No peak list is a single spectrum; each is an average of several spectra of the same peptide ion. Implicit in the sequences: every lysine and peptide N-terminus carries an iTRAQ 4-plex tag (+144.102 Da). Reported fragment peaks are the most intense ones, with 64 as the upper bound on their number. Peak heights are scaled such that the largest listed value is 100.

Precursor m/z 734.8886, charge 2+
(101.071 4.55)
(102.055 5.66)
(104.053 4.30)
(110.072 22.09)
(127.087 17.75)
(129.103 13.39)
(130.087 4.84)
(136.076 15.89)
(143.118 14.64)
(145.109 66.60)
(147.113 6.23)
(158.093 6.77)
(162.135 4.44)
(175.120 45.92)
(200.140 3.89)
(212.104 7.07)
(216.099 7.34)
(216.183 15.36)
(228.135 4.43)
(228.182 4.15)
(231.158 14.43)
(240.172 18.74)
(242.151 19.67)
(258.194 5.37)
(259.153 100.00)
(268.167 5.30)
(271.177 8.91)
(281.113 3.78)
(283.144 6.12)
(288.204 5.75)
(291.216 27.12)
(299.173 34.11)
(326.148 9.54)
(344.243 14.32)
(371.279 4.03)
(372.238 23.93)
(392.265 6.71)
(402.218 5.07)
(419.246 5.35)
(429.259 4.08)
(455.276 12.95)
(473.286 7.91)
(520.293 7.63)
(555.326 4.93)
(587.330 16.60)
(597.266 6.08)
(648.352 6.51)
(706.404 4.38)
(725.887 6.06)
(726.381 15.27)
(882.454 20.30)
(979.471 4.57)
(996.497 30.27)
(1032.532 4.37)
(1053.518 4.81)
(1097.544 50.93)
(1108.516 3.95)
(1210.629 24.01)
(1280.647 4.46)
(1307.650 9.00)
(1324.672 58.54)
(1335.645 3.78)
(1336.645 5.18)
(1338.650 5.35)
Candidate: NITNFSQTMIR
Conf.: confident, 99%
Elemental formula: C60[13C]3H105N18[15N]O19S
Calculated mass: 1467.7626 Da
Explained intensity: 57%
Residues the ladder does not order: F5-S6
Labelled peaks:
immonium Q 101.071
immonium M 104.053
whole tag 145.109
y1-NH3 158.093
y1 175.120
internal-TN 216.099
a1 231.158
b1 259.153
y2-NH3 271.177
y2 288.204
a2 344.243
b2 372.238
y3-NH3 402.218
y3 419.246
b3-H2O 455.276
b3 473.286
y4 520.293
b4 587.330
y5 648.352
parent-H2O++ 725.887
parent-NH3++ 726.381
y7 882.454
y8-NH3 979.471
y8 996.497
b8-H2O 1032.532
y9 1097.544
y10 1210.629

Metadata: organism=Plasmodium falciparum. These are HCD spectra.